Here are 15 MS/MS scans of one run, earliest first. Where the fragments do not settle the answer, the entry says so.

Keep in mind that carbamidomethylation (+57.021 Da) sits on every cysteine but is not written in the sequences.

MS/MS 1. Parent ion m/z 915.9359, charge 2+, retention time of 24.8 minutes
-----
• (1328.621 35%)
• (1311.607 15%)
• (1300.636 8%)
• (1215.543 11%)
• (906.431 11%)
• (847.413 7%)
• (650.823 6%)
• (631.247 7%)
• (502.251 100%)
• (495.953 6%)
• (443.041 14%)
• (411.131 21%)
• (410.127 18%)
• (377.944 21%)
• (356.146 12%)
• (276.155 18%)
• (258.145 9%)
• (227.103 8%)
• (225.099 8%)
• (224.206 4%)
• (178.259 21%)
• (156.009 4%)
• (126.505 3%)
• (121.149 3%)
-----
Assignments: {"y2 +EK": 276.155, "y4 +PE": 502.251, "b2 +HS": 225.099, "b5 +ENY": 631.247, "b11": 1215.543, "b12 +I": 1328.621, "y2-H2O": 258.145, "b12-NH3": 1311.607, "a12": 1300.636, "p-H2O²⁺": 906.431, "internal PE": 227.103, "internal PEE": 356.146}
Proposed sequence: HSENYKDNGGLIPEEK as its M+1 isotope
Conf.: 90%
Bonds covered: 5 of 15
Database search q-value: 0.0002

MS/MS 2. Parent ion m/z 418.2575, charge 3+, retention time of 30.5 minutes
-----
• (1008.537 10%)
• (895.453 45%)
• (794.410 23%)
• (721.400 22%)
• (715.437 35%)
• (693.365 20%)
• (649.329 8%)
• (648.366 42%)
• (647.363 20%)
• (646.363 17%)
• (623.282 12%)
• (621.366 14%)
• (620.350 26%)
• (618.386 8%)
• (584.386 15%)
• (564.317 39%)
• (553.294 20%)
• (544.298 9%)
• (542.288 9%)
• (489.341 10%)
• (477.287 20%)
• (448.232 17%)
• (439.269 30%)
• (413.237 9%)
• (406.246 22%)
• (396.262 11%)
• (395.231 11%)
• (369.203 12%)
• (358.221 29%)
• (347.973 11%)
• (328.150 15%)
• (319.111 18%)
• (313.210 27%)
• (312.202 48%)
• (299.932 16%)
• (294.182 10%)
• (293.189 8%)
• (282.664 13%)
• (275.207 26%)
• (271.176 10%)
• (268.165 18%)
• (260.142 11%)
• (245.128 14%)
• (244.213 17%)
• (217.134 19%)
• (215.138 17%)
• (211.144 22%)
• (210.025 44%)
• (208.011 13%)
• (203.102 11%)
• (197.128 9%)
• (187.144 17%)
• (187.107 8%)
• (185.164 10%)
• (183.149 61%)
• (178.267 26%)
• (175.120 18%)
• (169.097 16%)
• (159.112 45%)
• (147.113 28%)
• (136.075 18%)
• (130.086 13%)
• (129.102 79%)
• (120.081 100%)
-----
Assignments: {"y1 +K": 147.113, "y2 +K": 275.207, "y4 +TL": 489.341, "y5 +E": 618.386, "y6 +P": 715.437, "y6²⁺": 358.221, "b2 +K(carb)V": 271.176, "b4 +PA": 439.269, "y1-H2O": 129.102, "y1-NH3": 130.086}
Proposed sequence: K(carb)VPAVPETLKK
Conf.: 40%

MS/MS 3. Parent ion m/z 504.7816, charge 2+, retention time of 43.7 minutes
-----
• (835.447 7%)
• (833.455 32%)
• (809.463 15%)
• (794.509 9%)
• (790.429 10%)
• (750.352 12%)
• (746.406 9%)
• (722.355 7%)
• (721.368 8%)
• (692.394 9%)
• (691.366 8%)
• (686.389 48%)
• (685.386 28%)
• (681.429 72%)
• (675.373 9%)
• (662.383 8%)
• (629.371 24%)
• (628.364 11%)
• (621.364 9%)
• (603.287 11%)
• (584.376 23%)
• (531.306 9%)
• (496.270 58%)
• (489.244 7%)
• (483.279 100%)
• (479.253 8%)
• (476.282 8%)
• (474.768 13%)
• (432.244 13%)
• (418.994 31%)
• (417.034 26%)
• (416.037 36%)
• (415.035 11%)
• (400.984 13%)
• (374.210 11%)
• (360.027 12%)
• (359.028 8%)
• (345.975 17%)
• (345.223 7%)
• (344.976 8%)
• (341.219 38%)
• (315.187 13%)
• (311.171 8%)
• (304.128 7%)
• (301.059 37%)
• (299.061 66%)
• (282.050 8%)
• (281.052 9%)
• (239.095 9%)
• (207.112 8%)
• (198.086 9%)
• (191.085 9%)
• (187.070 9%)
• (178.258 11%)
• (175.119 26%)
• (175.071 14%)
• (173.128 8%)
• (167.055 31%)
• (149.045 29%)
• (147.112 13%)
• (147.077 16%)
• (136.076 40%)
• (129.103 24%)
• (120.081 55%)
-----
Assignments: {"y1 +R": 175.119, "y4 +STL": 476.282, "y6 +SV": 662.383, "y7 +F": 809.463, "b6": 721.368, "b5-NH3": 603.287, "p-NH3²⁺": 496.270, "imm. F": 120.081}
Proposed sequence: (carb)-RFSVSTLR
Conf.: 55%

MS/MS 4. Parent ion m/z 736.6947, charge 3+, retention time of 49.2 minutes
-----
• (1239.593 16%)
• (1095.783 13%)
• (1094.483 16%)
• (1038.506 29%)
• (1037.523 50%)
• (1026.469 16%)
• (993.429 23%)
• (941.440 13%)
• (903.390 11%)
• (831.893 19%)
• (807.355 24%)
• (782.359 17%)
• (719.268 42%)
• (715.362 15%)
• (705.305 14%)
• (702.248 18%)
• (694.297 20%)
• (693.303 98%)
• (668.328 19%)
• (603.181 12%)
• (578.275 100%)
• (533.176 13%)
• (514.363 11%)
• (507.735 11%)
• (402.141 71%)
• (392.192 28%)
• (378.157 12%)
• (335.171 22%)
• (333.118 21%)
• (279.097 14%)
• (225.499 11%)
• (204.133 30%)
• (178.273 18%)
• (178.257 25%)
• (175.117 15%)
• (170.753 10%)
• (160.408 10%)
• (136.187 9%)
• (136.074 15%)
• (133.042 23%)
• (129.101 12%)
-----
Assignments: {"y1 +R": 175.117, "y12²⁺": 668.328, "y14²⁺ +NN": 782.359, "y15²⁺ +V": 831.893, "b3 +TAC": 333.118, "imm. C(cam)": 133.042}
Proposed sequence: TACLVVNNPSNPCGSVFSKR as its M+1 isotope
Conf.: 90%
Bonds covered: 5 of 19
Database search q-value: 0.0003

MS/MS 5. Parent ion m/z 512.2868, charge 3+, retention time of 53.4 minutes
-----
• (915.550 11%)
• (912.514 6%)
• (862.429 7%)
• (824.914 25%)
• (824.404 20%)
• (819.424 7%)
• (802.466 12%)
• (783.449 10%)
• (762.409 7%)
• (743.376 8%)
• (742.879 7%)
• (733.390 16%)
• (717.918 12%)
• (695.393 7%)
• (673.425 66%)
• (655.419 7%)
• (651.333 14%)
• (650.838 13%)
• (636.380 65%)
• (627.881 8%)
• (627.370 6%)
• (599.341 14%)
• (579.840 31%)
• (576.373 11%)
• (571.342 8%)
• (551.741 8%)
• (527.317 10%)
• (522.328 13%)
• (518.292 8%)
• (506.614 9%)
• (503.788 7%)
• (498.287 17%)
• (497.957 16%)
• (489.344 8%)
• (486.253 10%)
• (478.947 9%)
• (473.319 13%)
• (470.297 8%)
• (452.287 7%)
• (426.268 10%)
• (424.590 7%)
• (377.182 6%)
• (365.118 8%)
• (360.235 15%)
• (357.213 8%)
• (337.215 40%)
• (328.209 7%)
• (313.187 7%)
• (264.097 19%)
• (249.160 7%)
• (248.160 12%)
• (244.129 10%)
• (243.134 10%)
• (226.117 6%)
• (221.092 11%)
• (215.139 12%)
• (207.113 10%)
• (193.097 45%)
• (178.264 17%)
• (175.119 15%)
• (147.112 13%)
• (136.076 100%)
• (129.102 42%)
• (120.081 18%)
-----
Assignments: {"y1 +K": 147.112, "y2 +T": 248.160, "y4 +KI": 489.344, "y5 +S": 576.373, "y6 +P": 673.425, "y6²⁺": 337.215, "y7 +E": 802.466, "y8 +L": 915.550, "y9²⁺ +K": 522.328, "y10²⁺ +D": 579.840, "y11²⁺ +L": 636.380, "y11³⁺": 424.590, "y12²⁺ +Y": 717.918, "y12³⁺": 478.947, "b2 +(carb)-GY": 264.097, "b3 +L": 377.182, "b6 +DKL": 733.390, "b7 +E": 862.429, "y1-H2O": 129.102, "y6-H2O": 655.419, "y6-H2O²⁺": 328.209, "y11-H2O²⁺": 627.370, "p-NH3³⁺": 506.614, "internal IT": 215.139, "internal LE": 243.134, "internal DK": 244.129, "internal PSK": 313.187, "internal LDK": 357.213, "internal PSKI": 426.268, "internal LDKL": 470.297, "internal DKLE": 486.253, "internal PSKIT": 527.317, "imm. Y": 136.076}
Proposed sequence: (carb)-GYLDKLEPSKITK
Conf.: 80%

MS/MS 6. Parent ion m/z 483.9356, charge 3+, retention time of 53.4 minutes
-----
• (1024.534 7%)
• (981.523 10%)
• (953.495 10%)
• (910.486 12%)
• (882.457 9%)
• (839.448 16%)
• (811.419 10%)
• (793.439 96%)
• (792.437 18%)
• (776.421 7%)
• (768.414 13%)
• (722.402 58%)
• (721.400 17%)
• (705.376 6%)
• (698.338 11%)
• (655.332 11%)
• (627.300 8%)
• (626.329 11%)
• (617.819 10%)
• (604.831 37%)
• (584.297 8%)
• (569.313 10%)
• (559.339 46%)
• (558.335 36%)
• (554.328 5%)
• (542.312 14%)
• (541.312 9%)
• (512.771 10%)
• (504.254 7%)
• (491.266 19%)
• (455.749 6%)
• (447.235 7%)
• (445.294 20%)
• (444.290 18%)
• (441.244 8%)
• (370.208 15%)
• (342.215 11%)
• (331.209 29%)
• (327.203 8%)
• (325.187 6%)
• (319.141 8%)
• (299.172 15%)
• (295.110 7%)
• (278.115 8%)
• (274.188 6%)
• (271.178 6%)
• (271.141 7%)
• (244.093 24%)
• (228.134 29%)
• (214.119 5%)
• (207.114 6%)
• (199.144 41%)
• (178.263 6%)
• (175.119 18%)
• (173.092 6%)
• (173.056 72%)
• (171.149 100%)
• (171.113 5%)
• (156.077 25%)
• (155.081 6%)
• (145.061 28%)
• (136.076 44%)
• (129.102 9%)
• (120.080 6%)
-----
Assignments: none made
Proposed sequence: no confident match

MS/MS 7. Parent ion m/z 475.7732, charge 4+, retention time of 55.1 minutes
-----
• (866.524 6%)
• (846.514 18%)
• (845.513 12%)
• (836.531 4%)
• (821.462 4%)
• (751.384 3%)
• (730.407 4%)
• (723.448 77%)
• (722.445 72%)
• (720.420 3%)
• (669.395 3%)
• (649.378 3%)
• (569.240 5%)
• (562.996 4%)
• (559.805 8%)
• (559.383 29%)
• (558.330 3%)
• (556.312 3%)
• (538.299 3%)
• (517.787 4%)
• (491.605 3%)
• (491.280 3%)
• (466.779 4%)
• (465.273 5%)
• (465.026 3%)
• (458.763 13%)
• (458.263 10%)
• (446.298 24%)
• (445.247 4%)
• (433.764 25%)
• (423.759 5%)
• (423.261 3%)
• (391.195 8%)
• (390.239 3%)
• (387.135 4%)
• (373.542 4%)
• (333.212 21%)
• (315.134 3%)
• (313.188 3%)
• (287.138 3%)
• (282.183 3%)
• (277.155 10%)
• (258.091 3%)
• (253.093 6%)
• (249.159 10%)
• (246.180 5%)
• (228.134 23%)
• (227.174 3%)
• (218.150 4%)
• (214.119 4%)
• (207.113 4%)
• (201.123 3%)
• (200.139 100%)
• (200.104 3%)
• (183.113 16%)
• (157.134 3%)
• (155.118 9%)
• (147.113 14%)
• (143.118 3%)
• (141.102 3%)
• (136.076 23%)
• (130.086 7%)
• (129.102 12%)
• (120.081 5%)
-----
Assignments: {"y1 +K": 147.113, "y2 +A": 218.150, "y9": 866.524, "y9²⁺": 433.764, "y10²⁺ +D": 491.280, "y11²⁺ +H": 559.805, "y11³⁺": 373.542, "y14²⁺ +DII": 730.407, "y16³⁺ +VK": 562.996, "b2 +(carb)-GI": 214.119, "b3 +V": 313.188, "b5 +KD": 556.312, "b6 +I": 669.395, "b9²⁺ +IHD": 517.787, "b14³⁺": 491.605, "y1-H2O": 129.102, "y1-NH3": 130.086, "y2-H2O": 200.139, "y2-NH3": 201.123, "b5-H2O": 538.299}
Proposed sequence: (carb)-GIVKDIIHDPGRGAPLAK
Conf.: 85%
Bonds covered: 11 of 17
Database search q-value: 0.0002

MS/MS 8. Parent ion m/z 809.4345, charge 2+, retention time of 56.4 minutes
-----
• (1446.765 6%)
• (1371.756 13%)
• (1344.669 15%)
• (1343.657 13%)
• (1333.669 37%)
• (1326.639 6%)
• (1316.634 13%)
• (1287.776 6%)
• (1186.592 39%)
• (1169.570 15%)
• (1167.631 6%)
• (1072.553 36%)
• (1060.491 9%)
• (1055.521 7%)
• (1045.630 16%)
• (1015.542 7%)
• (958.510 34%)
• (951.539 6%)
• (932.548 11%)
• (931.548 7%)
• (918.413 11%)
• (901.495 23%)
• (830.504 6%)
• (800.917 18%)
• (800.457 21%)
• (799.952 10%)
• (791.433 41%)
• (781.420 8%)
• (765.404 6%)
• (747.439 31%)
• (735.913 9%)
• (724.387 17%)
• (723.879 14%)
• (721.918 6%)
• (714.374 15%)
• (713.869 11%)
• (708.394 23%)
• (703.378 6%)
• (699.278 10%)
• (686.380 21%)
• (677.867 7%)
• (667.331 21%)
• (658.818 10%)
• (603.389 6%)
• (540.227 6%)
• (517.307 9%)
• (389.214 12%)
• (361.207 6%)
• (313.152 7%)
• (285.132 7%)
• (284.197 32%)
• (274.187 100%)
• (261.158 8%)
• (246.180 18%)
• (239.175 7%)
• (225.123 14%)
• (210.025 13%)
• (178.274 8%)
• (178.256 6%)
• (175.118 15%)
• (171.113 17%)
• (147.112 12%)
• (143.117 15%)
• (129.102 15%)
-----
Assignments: {"y1 +R": 175.118, "y2 +V": 274.187, "y3 +D": 389.214, "y4 +K": 517.307, "y5 +W": 703.378, "y7 +PT": 901.495, "y8 +G": 958.510, "y9 +N": 1072.553, "y10 +N": 1186.592, "y11 +F": 1333.669, "y11²⁺": 667.331, "y12 +I": 1446.765, "y12²⁺": 723.879, "b2 +GI": 171.113, "b3 +I": 284.197, "b12": 1343.657, "y9-NH3": 1055.521, "y10-NH3": 1169.570, "y11-NH3": 1316.634, "y11-NH3²⁺": 658.818, "b12-NH3": 1326.639, "a2": 143.117, "internal IF": 261.158, "y12²⁺+i": 724.387, "b12+i": 1344.669}
Proposed sequence: GIIFNNGPTWKDVR as its M+1 isotope
Conf.: 99%
Bonds covered: 11 of 13
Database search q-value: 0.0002

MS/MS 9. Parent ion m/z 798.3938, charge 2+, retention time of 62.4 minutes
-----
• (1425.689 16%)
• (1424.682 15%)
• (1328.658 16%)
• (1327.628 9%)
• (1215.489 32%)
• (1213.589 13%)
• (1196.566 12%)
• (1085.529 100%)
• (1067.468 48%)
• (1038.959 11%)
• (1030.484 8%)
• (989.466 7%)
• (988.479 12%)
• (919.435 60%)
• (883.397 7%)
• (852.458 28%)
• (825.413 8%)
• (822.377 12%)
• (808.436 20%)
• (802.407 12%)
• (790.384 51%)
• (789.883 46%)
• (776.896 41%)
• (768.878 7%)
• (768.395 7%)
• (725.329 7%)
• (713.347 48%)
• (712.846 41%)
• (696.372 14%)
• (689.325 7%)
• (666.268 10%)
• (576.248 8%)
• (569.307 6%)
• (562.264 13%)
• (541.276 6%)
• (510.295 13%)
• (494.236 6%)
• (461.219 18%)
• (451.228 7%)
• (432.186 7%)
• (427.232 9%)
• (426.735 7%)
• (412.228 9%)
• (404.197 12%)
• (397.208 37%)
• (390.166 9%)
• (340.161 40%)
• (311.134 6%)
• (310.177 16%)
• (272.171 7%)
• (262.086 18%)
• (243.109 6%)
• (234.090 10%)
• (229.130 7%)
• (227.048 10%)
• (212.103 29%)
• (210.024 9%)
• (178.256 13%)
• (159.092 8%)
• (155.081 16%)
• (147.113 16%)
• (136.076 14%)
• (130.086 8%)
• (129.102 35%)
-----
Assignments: {"y1 +K": 147.113, "y2 +Y": 310.177, "y3 +S": 397.208, "y4 +I": 510.295, "y5 +W": 696.372, "y6 +E": 825.413, "y7 +Y": 988.479, "y8 +P": 1085.529, "y9 +Q": 1213.589, "y10 +N": 1327.628, "y11 +P": 1424.682, "y11²⁺": 712.846, "y1-H2O": 129.102, "y1-NH3": 130.086, "y9-NH3": 1196.566, "b4-NH3": 494.236, "b7-NH3": 883.397, "p-NH3²⁺": 789.883, "internal PNQ": 340.161, "internal PYE": 390.166, "internal PYEW": 576.248, "internal PYEWI": 689.325, "imm. Y": 136.076, "imm. W": 159.092, "y11²⁺+i": 713.347, "p-NH3²⁺+i": 790.384, "y11+i": 1425.689}
Proposed sequence: K(carb)PNQPYEWISYK
Conf.: 75%
Also possible: (carb)-KPNQPYEWISYK (prob. 15%)
The peaks do not settle the modification site.

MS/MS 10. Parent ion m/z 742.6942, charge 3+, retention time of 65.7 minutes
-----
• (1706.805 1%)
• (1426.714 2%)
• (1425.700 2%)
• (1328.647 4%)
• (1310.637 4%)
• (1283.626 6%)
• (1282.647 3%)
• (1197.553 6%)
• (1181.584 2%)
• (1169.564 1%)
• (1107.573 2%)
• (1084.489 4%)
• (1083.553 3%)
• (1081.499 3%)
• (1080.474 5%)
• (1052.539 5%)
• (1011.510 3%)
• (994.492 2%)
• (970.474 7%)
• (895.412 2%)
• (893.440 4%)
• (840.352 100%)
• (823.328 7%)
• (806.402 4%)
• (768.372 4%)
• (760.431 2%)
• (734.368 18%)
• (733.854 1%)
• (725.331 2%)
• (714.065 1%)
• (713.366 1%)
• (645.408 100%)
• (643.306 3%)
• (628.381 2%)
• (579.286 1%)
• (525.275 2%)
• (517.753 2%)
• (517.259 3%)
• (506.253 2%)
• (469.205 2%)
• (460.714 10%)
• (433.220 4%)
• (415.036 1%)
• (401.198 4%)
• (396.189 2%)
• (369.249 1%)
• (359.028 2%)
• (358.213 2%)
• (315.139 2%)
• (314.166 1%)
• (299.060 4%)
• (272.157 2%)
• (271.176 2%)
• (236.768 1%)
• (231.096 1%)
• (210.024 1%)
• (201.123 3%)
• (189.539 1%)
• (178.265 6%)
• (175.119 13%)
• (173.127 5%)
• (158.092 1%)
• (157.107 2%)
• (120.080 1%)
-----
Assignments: {"y1 +R": 175.119, "y4 +FQE": 579.286, "y7 +GCV": 895.412, "y9 +GQ": 1080.474, "b2 +(carb)-RD": 315.139, "b4 +PL": 525.275, "b6²⁺ +HE": 396.189, "b7²⁺ +E": 460.714, "b8²⁺ +L": 517.259, "y1-H2O": 157.107, "y1-NH3": 158.092, "imm. F": 120.080}
Proposed sequence: (carb)-RDPLHEELLGQGCVFQER
Conf.: 35%

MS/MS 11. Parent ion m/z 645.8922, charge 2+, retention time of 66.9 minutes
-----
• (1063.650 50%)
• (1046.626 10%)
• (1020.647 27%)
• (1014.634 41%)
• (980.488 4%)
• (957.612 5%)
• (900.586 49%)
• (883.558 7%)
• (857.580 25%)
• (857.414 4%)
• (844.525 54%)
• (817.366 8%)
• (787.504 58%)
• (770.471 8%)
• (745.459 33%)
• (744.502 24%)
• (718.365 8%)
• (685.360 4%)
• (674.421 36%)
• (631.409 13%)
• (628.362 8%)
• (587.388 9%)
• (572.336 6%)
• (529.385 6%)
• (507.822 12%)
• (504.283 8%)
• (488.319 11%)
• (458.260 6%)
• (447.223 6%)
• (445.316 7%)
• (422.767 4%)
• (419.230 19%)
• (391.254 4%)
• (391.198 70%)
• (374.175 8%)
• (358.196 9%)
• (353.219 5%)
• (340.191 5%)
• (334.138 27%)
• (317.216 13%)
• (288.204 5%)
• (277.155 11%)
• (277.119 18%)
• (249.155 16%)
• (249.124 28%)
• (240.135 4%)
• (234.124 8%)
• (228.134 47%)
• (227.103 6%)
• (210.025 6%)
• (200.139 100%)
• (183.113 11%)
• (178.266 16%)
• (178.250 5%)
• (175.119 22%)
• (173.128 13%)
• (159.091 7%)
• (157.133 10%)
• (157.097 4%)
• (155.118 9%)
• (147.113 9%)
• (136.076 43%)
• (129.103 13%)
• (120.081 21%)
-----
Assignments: {"y1 +K": 147.113, "y3 +GI": 317.216, "y4 +K(carb)": 488.319, "y5 +V": 587.388, "y6 +S": 674.421, "y7 +I": 787.504, "y8 +I": 900.586, "y9 +Y": 1063.650, "b2 +NL": 228.134, "b3 +Y": 391.198, "b4 +I": 504.283, "y1-H2O": 129.103, "y7-NH3": 770.471, "y8-NH3": 883.558, "y9-NH3": 1046.626, "b3-NH3": 374.175, "a2": 200.139, "internal LY": 277.155, "imm. Y": 136.076}
Proposed sequence: NLYIISVK(carb)GIK
Conf.: 90%
Bonds covered: 8 of 10
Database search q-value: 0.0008

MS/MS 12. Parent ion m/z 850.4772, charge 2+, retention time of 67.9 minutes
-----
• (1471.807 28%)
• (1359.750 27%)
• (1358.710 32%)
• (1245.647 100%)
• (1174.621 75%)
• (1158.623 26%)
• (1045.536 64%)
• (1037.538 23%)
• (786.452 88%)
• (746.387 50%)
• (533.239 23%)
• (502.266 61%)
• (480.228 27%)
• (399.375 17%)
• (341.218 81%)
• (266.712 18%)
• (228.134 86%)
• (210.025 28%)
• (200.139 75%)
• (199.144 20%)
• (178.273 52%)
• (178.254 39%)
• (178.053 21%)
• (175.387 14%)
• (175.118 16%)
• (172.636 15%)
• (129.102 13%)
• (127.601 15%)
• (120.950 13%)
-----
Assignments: {"y6": 746.387, "y9 +GEL": 1045.536, "y10 +I": 1158.623, "y11 +S": 1245.647, "y12 +L": 1358.710, "y13 +L": 1471.807, "b2 +NI": 228.134, "b3 +L": 341.218, "y1-H2O": 129.102, "a2": 200.139}
Proposed sequence: NILLSIGELPKEMNK as its M+1 isotope
Conf.: 90%
Bonds covered: 6 of 14
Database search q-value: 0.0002

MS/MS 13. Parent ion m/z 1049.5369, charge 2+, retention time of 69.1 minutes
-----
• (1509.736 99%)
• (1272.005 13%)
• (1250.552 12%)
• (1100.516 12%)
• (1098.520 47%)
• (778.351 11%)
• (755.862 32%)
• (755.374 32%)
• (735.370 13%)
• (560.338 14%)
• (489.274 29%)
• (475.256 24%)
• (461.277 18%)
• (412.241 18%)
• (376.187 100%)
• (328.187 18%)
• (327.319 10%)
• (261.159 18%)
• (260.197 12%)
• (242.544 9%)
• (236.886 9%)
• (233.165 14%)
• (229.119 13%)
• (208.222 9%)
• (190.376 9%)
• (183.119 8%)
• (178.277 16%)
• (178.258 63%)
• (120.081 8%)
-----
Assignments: {"y2 +IK": 260.197, "y6": 735.370, "y9 +PHE": 1098.520, "y13": 1509.736, "y13²⁺": 755.374, "b2 +FI": 261.159, "b3 +D": 376.187, "b4 +L": 489.274, "a2": 233.165, "a4": 461.277, "internal ID": 229.119, "internal DLV": 328.187, "imm. F": 120.081}
Proposed sequence: FIDLVPNSLPHEVTCDIK as its M+1 isotope
Conf.: 90%
Bonds covered: 7 of 17
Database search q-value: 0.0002

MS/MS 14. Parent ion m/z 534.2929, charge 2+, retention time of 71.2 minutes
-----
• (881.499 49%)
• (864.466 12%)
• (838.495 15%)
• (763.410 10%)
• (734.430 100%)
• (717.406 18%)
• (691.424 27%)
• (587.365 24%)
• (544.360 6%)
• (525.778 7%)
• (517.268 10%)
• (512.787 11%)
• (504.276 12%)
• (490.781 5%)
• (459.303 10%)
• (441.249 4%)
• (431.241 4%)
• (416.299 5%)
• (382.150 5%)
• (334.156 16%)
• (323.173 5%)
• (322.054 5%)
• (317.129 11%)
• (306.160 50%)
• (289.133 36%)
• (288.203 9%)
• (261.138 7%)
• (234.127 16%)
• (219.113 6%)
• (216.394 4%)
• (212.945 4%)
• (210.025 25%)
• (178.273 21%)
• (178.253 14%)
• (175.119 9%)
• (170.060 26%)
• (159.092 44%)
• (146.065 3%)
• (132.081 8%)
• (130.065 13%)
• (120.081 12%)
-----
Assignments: {"y1 +R": 175.119, "y2 +L": 288.203, "y3 +K(carb)": 459.303, "y4 +Q": 587.365, "y5 +F": 734.430, "y6 +F": 881.499, "y6²⁺": 441.249, "b2 +WF": 334.156, "y5-NH3": 717.406, "y6-NH3": 864.466, "a2": 306.160, "p-NH3²⁺": 525.778, "imm. F": 120.081, "imm. W": 159.092}
Proposed sequence: WFFQK(carb)LR
Conf.: 85%
Bonds covered: 6 of 6
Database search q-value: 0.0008

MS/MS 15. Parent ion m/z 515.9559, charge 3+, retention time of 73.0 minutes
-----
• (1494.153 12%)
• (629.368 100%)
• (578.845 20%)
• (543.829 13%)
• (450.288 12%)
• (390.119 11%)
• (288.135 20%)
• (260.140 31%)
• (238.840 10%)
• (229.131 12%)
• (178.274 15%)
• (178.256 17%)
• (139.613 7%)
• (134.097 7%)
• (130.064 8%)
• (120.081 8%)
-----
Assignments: {"y8²⁺": 450.288, "y11²⁺ +AAD": 578.845, "y12²⁺ +T": 629.368, "b2 +TW": 288.135, "a2": 260.140}
Proposed sequence: TWTAADVAAIITRR as its M+1 isotope
Conf.: 60%

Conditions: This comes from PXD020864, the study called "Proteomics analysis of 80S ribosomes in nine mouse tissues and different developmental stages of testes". The sample was obtained from Mus musculus. The sample: material: liver; time: adult; extract: 80S ribosome (monosome) proteins. The protease here was trypsin. Measured on Orbitrap Fusion Lumos (HCD).